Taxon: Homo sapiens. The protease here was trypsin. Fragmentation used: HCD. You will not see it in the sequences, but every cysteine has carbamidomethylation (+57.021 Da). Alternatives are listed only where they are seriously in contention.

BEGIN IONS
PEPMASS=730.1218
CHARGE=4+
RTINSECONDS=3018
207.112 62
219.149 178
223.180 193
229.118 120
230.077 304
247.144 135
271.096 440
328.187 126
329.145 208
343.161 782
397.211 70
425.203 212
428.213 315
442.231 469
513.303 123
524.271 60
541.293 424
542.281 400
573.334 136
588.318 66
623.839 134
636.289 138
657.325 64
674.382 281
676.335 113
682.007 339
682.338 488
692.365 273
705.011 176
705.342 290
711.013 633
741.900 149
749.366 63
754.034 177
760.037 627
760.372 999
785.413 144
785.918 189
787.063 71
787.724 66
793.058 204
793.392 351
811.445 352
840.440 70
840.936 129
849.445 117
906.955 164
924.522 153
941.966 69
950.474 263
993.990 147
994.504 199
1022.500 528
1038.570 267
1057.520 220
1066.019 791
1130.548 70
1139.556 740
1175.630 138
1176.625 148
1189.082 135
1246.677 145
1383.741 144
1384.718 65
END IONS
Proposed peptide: VVNDLVFSGSSDQSVHAHNIHTGELVR
ID confidence: 0.99
Mods: none
Molecular formula: C125H197N39O42
Calculated mass: 2916.4478 Da
Error: +3.5 ppm
Taxon: Homo sapiens
Measured neutral mass: 2916.458 Da
Order not shown by the fragments: V1-D4, G23-R27
Ions assigned:
219.149,VF-CO internal
229.118,DL internal
230.077,ND internal
247.144,VF internal
328.187,DLV internal
329.145,VND internal
343.161,NDL internal
428.213,b_4
442.231,VNDL internal
513.303,a_5
524.271,b_5-NH3
541.293,b_5
573.334,y_5
588.318,y_10²⁺
623.839,y_11²⁺
674.382,y_6
682.007,y_19³⁺
682.338,y_19³⁺ isotope
692.365,y_12²⁺
711.013,y_20³⁺
741.900,y_13²⁺
760.037,y_21³⁺
760.372,y_21³⁺ isotope
785.413,y_14²⁺
785.918,y_14²⁺ isotope
793.058,y_22³⁺
793.392,y_22³⁺ isotope
811.445,y_7
840.440,y_15-H2O²⁺
840.936,y_15-NH3²⁺
849.445,y_15²⁺
906.955,y_16²⁺
924.522,y_8
941.966,y_17-NH3²⁺
950.474,y_17²⁺
993.990,y_18²⁺
1022.500,y_19²⁺
1038.570,y_9
1066.019,y_20²⁺
1130.548,y_21-H2O²⁺
1139.556,y_21²⁺
1175.630,y_10
1176.625,y_10 isotope
1189.082,y_22²⁺
1246.677,y_11